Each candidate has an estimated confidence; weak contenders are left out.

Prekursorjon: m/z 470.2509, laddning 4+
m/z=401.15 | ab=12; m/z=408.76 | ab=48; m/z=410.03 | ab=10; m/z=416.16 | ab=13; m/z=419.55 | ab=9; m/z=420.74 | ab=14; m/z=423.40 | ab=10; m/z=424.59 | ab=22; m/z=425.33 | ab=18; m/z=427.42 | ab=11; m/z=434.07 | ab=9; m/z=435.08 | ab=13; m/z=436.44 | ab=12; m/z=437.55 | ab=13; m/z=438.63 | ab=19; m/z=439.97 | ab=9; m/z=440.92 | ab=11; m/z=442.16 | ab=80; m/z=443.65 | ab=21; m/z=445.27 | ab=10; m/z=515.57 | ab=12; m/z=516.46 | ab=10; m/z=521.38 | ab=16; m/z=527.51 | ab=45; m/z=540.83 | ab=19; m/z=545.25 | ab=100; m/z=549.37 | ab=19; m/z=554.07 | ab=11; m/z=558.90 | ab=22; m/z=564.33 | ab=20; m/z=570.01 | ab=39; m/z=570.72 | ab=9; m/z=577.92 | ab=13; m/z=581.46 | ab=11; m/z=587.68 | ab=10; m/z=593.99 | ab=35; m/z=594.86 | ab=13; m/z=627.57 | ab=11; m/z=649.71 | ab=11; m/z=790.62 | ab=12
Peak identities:
* 425.33 = b8 2+
* 515.57 = y9 2+
* 527.51 = y14 3+
* 549.37 = y5
* 558.90 = y10 2+
* 570.01 = y15 3+
* 593.99 = y16 3+
* 627.57 = y11 2+
* 790.62 = y14 2+
Peptide candidates:
1) VAKPTQHSTLHESISSR, very high
Chemical formula: C79H132N26O27
Precursor mass error: -0.5 ppm
Intensity explained: 27%
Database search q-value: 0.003
Protein: Silent chromatin protein ESC1 (ESC1, Q03661)
Location: 55-71
Taxon: Saccharomyces cerevisiae

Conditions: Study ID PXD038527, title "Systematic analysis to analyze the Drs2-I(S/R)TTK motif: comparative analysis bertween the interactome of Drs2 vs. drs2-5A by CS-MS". Sample from Saccharomyces cerevisiae. Recorded for this sample: material: cells; treatment: DSSO crosslinking 2.5 mM; extract: GFP-Trap pull-down. enzyme=trypsin. How were the spectra acquired? On LTQ Orbitrap Velos, using CID. The fragment scans are low resolution (about ±0.5 m/z).